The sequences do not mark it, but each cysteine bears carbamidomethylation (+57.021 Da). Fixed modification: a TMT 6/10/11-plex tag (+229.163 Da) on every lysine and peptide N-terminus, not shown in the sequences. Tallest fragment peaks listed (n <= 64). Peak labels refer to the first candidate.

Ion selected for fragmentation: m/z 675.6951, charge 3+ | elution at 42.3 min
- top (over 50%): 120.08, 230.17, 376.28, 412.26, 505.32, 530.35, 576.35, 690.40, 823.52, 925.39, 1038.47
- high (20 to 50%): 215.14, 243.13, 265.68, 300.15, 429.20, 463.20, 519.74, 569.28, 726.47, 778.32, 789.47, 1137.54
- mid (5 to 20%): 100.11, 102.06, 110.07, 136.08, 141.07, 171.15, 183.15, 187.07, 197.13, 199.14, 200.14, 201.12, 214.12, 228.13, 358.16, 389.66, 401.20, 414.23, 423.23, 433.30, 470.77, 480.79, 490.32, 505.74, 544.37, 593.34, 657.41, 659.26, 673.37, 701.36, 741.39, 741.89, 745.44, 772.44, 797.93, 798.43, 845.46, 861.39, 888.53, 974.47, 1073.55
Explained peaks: y1 at 376.28; y2 at 505.32; y3 at 576.35; y4 at 690.40; y5 at 789.47; y6 at 888.53; b5 at 778.32; b6 at 925.39; b7 at 1038.47; b8 at 1137.54; y4-NH3 at 673.37; y5-NH3 at 772.44; b6-CH4SO at 861.39; b7-CH4SO at 974.47; b8-CH4SO at 1073.55; imm E at 102.06; imm F at 120.08; intact tag at 230.17
Best hit: M(ox)DNGDFIVVVNAEK
Match probability: 0.99
Could also be: -
Modifications: oxidation on M1 | Molecular formula: C83[13C]8H147N19[15N]2O28S | Precursor error: -1.0 ppm | Backbone bonds with an ion: 9 of 13 | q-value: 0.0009 | From protein: Large ribosomal subunit protein uL13 (rplM, A0A6P1ZMX9) | Residues: 48-61 | Residues the ladder does not order: M1-D5

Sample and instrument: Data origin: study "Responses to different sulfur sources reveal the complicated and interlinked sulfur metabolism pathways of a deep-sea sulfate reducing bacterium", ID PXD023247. Source species: Oceanidesulfovibrio marinus. Sample details: run type: fraction series; strain: CS1; material: cells. Proteolysis: trypsin. Acquired on Q Exactive Plus with HCD.